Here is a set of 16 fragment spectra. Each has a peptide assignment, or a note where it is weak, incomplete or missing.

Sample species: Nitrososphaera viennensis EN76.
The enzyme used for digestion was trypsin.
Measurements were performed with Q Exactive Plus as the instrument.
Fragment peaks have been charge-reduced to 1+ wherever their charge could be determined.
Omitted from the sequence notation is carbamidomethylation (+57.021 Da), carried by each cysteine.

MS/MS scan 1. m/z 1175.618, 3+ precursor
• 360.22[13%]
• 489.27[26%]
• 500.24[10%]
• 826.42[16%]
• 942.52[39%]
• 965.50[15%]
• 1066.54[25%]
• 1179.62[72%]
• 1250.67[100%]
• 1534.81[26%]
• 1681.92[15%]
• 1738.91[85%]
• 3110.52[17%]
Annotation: y3 (360.22), y4 (489.27), y8 (965.50), y9 (1066.54), y10 (1179.62), y11 (1250.67), y14 (1534.81), y16 (1738.91)
Candidates, best first:
- VQGNTIVM(ox)VPSESLNSIGFGNLALTEAYLENVK selected as M+1, moderate
- VQGN(deam)TIVM(ox)VPSESLNSIGFGNLALTEAYLENVK, very weak
- VQGNTIVM(ox)VPSESLN(deam)SIGFGNLALTEAYLENVK, very weak
Precursor neutral mass: 3523.832 Da (M+1 peak)

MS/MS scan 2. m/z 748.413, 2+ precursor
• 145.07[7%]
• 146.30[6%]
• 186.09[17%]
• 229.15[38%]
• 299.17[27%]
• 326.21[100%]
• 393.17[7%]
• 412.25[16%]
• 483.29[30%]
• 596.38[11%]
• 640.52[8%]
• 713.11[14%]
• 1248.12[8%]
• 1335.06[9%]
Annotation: y2 (229.15), y3 (326.21), b2 (186.09), b3 (299.17), b4 (412.25), b5 (483.29), b6 (596.38)
Candidates, best first:
- (carb)-AALLALMLNESPPL, strong
Calculated monoisotopic mass: 1494.8116 Da
Precursor neutral mass: 1494.811 Da

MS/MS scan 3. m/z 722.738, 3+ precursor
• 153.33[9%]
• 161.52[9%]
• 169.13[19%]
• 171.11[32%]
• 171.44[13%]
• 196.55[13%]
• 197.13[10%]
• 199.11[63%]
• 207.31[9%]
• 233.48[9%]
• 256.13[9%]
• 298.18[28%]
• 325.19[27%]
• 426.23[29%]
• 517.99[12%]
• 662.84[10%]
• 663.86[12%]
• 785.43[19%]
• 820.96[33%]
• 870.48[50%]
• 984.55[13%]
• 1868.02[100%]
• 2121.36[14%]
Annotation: y15²⁺ (785.43), y16²⁺ (820.96), y17²⁺ (870.48), y18 (1868.02), b2 (199.11), b3 (298.18), b4 (426.23), a2 (171.11), int PV-CO (169.13), int PV (197.13), int PVQ (325.19)
Candidates, best first:
- TPVQVAGGIRTPEAAKEALEK selected as M+1, strong
Calculated monoisotopic mass: 2164.1852 Da
Precursor neutral mass: 2165.192 Da (M+1 peak)

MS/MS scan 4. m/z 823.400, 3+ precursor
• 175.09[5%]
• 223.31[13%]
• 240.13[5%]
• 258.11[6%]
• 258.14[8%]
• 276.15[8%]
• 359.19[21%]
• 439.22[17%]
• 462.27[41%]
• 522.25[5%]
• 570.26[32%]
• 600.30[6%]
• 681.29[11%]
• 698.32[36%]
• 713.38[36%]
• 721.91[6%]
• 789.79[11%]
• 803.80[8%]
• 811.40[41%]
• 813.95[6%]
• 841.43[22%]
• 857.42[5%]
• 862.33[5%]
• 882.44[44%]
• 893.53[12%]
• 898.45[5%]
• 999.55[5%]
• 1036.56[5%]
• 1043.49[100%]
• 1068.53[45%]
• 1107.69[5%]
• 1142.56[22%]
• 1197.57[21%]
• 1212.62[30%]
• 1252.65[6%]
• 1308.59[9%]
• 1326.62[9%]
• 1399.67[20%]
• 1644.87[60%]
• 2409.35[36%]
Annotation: y2 (276.15), y3 (439.22), y4 (570.26), y5 (698.32), y6 (811.40), y7 (882.44), y8 (1068.53), y9 (1197.57), b3 (359.19), b6 (600.30), b7 (713.38), b8 (841.43), b10 (1043.49), b10²⁺ (522.25), b11 (1142.56), b13 (1399.67), y2-H2O (258.14), y5-NH3 (681.29), y10-NH3 (1308.59), a2 (175.09), int QE (258.11)
Candidates, best first:
- AMRPGSIQSDVQEWAIQMYEK selected as M+1, very strong
Calculated monoisotopic mass: 2466.1672 Da
Precursor neutral mass: 2467.178 Da (M+1 peak)

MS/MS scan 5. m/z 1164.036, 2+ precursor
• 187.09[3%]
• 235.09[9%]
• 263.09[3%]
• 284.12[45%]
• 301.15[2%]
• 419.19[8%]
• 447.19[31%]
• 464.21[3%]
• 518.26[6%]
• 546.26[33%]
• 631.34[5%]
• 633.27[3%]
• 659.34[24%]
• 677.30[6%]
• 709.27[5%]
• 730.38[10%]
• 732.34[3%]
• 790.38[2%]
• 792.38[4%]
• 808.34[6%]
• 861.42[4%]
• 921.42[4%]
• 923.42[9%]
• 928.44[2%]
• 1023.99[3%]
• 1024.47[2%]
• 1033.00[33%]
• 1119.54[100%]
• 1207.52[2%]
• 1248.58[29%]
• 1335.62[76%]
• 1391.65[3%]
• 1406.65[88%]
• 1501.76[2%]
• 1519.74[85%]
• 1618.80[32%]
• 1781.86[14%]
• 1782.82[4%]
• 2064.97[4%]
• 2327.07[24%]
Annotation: y6 (792.38), y7 (923.42), y9 (1119.54), y10 (1248.58), y11 (1335.62), y12 (1406.65), y13 (1519.74), y14 (1618.80), y15 (1781.86), y18 (2064.97), y18²⁺ (1033.00), b2 (263.09), b6 (709.27), b7 (808.34), b8 (921.42), y18-H2O²⁺ (1023.99), y18-NH3²⁺ (1024.47), a2 (235.09), parent (2327.07), int PGE (284.12), int PGEY (447.19), int PGEYV (546.26), int PGEYVL (659.34)
Candidates, best first:
- MMPGEYVLASEPVMCNTNRK, very strong
Calculated monoisotopic mass: 2326.0578 Da
Precursor neutral mass: 2326.057 Da

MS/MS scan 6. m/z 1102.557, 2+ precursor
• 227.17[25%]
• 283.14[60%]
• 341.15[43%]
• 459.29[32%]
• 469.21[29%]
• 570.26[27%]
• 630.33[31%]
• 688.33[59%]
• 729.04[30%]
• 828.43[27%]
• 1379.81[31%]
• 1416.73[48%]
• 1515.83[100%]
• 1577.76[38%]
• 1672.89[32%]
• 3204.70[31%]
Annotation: -
Candidates, best first: not identified
Precursor neutral mass: 2203.099 Da

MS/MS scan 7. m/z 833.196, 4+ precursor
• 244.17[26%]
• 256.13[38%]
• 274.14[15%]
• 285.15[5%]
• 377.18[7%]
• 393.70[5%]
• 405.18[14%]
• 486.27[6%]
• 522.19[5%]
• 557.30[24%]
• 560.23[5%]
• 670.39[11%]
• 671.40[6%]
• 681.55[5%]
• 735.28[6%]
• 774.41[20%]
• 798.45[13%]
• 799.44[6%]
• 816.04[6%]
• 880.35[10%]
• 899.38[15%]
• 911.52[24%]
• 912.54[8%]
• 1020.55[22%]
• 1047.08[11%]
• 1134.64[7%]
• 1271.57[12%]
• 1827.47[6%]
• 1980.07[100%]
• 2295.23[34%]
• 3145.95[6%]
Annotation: y2 (244.17), y4 (486.27), y5 (557.30), y6 (670.39), y7 (798.45), y8 (911.52), y27³⁺ (1020.55), b5 (522.19), b8 (899.38)
Candidates, best first:
- DGPHDTIYIGKKPLM(ox)AYVTSTLIQLANQPK selected as M+1, strong
Calculated monoisotopic mass: 3327.7537 Da
Precursor neutral mass: 3328.755 Da (M+1 peak)

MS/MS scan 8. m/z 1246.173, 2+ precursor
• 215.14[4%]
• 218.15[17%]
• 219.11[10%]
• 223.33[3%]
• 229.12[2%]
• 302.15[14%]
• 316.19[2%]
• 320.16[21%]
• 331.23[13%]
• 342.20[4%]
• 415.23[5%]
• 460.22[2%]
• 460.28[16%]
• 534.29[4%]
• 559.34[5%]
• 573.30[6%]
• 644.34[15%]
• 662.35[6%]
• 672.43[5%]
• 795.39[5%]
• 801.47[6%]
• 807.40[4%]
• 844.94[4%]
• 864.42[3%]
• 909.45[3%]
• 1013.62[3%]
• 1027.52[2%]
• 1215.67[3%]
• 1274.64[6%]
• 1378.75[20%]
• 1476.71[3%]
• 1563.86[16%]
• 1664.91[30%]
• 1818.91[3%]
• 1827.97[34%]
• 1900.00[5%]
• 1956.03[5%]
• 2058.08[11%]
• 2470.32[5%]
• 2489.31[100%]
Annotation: y2 (218.15), y3 (331.23), y4 (460.28), y5 (559.34), y6 (672.43), y7 (801.47), y9 (1013.62), y11 (1215.67), y12 (1378.75), y14 (1563.86), y15 (1664.91), y16 (1827.97), y18 (1956.03), b2 (219.11), b3 (320.16), b5 (534.29), b7 (662.35), b12 (1274.64), b14 (1476.71), b15²⁺ (795.39), b16²⁺ (844.94), b17²⁺ (909.45), b3-H2O (302.15), b4-H2O (415.23), b6-H2O (573.30), b7-H2O (644.34), b8-H2O (807.40), parent (2489.31), int TL (215.14), int DL (229.12), int TLT (316.19), int LVE (342.20)
Candidates, best first:
- AFTLTGAYTGKYSDLVELVELAK selected as M+2, strong
Calculated monoisotopic mass: 2488.3101 Da
Precursor neutral mass: 2490.331 Da (M+2 peak)

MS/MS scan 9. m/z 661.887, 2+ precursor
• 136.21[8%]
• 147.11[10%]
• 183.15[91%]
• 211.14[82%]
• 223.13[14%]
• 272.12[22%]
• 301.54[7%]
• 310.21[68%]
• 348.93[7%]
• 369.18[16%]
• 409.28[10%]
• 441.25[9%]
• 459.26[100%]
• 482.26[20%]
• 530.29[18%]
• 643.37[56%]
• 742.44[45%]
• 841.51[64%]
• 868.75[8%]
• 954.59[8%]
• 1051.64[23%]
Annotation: y1 (147.11), y4 (459.26), y5 (530.29), y6 (643.37), y7 (742.44), y8 (841.51), y9 (954.59), y10 (1051.64), b2 (272.12), b3 (369.18), b4 (482.26), y4-H2O (441.25), int IP-CO (183.15), int IP (211.14), int PIV (310.21), int PIVV (409.28)
Candidates, best first:
- (carb)-DIPIVVLAPSQK, strong
Calculated monoisotopic mass: 1321.7606 Da
Precursor neutral mass: 1321.759 Da

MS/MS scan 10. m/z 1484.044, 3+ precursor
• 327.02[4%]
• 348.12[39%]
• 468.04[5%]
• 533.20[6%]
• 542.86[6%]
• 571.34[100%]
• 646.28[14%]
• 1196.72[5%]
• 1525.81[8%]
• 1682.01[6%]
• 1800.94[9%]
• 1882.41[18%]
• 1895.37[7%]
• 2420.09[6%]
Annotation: y5 (571.34), y14 (1525.81), y16 (1800.94), b3 (348.12), b6 (646.28)
Candidates, best first:
- SMEINAPVNEVFTYFARPEHMADQFPENMGLN(deam)VVPVEVK, very weak
- SMEINAPVNEVFTYFARPEHMADQFPEN(deam)MGLNVVPVEVK, very weak
- SMEINAPVNEVFTYFARPEHMADQFPENMGLNVVPVEVK selected as M+1, very weak
- SMEINAPVN(deam)EVFTYFARPEHMADQFPENMGLNVVPVEVK, very weak
Precursor neutral mass: 4449.110 Da

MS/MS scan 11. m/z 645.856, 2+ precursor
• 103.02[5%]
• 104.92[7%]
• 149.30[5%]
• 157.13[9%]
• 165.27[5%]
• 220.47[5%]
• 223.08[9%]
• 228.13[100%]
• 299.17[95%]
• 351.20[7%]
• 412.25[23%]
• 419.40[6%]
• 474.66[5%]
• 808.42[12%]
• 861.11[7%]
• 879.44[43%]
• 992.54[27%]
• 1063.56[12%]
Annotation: y3 (351.20), y7 (808.42), y8 (879.44), y9 (992.54), y10 (1063.56), b2 (228.13), b3 (299.17), b4 (412.25)
Candidates, best first:
- (carb)-AIALAESLQFGK, weak
Precursor neutral mass: 1289.697 Da

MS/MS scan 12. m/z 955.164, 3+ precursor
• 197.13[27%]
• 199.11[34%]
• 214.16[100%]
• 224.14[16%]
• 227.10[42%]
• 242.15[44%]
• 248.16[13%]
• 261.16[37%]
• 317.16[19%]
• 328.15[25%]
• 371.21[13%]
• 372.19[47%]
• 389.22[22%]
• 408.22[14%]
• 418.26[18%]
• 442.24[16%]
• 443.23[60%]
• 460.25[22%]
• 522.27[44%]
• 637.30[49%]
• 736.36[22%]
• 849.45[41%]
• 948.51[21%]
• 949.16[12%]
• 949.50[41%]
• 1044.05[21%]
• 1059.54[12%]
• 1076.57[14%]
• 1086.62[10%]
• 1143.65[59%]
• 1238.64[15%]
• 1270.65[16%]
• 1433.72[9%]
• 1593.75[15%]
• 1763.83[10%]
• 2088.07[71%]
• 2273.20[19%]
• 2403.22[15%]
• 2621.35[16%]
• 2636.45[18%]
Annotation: y3 (261.16), y4 (408.22), y5 (522.27), y6 (637.30), y7 (736.36), y8 (849.45), y9 (948.51), y10 (1076.57), y12 (1270.65), y13 (1433.72), y14 (1593.75), y19²⁺ (1044.05), y22 (2403.22), y24 (2621.35), b2 (242.15), b3 (389.22), b4 (460.25), y10-NH3 (1059.54), b2-H2O (224.14), b3-H2O (371.21), b3-NH3 (372.19), b4-H2O (442.24), b4-NH3 (443.23), a2 (214.16), parent-NH3³⁺ (949.16), int MGK (317.16), parent-NH3³⁺ M+1 (949.50)
Candidates, best first:
- QIFAMGKPILGICYGHQVLVDNFGGK selected as M+1, very strong
Calculated monoisotopic mass: 2861.4721 Da
Precursor neutral mass: 2862.470 Da (M+1 peak)

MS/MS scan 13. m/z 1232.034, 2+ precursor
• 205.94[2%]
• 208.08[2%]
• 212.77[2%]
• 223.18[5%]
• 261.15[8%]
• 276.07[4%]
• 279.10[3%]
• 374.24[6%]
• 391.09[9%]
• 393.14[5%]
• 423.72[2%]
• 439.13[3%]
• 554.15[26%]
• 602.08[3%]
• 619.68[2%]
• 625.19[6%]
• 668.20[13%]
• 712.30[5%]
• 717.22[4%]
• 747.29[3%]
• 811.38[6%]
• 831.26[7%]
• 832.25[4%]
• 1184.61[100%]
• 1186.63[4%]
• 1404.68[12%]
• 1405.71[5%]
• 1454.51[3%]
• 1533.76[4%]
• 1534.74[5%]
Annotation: y3 (261.15), y4 (374.24), y11 (1184.61), y13 (1404.68), y14 (1533.76), b3 (393.14), b5 (668.20), b6 (831.26), int DC (276.07), int YD (279.10), int DCD (391.09), int YDC (439.13), int YDCD (554.15), int PGWNEQ (712.30)
Candidates, best first:
- (carb)-AYDCDYVEGYPGWNEQVLGGK, weak
Precursor neutral mass: 2462.053 Da

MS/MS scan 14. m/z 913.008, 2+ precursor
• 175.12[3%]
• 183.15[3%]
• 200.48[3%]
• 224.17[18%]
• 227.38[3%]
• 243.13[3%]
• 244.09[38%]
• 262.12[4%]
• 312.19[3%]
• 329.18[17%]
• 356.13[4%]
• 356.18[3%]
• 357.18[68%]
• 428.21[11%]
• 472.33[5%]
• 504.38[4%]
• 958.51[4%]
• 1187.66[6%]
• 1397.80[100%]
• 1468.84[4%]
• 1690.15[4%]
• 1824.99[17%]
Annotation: y1 (175.12), y4 (472.33), y10 (1187.66), y12 (1397.80), y13 (1468.84), b2 (244.09), b3 (357.18), b4 (428.21), a3 (329.18), int EL (243.13)
Candidates, best first:
- (carb)-AELAPITKELEDLALR, weak
Precursor neutral mass: 1824.001 Da

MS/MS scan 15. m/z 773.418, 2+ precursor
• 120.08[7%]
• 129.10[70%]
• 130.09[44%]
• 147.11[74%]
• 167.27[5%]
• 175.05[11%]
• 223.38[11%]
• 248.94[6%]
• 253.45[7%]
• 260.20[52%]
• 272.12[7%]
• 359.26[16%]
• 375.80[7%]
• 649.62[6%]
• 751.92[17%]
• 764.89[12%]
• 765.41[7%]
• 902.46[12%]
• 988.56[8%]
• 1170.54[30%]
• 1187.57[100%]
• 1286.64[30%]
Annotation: y1 (147.11), y2 (260.20), y3 (359.26), b1 (175.05), b10 (1187.57), b11 (1286.64), y1-H2O (129.10), y1-NH3 (130.09), b10-NH3 (1170.54), int GDV (272.12)
Candidates, best first:
- (carb)-MEIERLSIGDVLK, weak
Precursor neutral mass: 1544.821 Da

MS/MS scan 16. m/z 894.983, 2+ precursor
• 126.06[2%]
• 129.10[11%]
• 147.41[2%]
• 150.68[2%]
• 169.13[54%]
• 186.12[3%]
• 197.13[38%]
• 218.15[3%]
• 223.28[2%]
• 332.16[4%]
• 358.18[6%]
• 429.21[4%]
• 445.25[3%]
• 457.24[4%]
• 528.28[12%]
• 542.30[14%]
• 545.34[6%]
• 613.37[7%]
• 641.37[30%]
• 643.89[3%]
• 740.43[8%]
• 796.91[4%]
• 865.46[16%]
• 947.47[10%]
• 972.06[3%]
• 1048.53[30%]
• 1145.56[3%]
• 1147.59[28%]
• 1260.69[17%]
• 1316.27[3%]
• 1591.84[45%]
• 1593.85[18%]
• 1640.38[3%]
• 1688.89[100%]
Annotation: y2 (218.15), y6 (545.34), y10 (947.47), y11 (1048.53), y12 (1147.59), y13 (1260.69), y16 (1591.84), y17 (1688.89), b2 (197.13), b4 (457.24), b5 (528.28), b6 (641.37), b7 (740.43), y1-H2O (129.10), a2 (169.13), a6 (613.37), int GK (186.12), int PYA (332.16), int PPY (358.18), int PPYA (429.21), int PYAL (445.25), int PPYAL (542.30)
Candidates, best first:
- VPPYALVTSEADAAGKAK selected as M+1, very strong
Calculated monoisotopic mass: 1786.9465 Da
Precursor neutral mass: 1787.951 Da (M+1 peak)